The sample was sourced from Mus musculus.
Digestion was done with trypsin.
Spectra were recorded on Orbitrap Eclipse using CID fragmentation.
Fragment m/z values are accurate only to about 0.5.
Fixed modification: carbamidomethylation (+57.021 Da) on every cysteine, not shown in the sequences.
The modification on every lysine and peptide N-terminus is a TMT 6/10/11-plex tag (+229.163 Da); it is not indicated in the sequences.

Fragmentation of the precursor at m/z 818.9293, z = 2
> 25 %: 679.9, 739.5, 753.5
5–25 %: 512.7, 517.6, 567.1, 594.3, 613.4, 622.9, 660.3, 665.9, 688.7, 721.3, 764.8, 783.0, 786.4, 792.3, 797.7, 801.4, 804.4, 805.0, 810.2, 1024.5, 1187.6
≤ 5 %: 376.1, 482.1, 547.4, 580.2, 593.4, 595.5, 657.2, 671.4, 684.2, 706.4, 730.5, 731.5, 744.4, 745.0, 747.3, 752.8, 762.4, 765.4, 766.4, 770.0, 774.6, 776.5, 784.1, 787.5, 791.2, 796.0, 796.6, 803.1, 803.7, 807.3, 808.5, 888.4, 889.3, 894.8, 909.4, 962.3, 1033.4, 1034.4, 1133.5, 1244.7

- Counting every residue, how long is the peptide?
  12 residues in total.

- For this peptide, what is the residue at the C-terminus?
  Leucine or isoleucine, L/I.

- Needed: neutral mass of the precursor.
  Taking the proton mass 1.00728 off the m/z and then multiplying by 2 gives 1635.844 Da.

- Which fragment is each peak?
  {"593.4": "b3+", "721.3": "b4+", "808.5": "b5+", "909.4": "b6+", "1024.5": "b7+", "1187.6": "b8+", "1244.7": "b9+", "679.9": "b10++", "753.5": "b11++", "376.1": "y3-NH3+", "810.2": "p-H2O++"}

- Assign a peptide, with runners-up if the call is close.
  LHLQSTDYGNFL (prob. 0.99)

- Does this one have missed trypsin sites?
  The peptide contains none.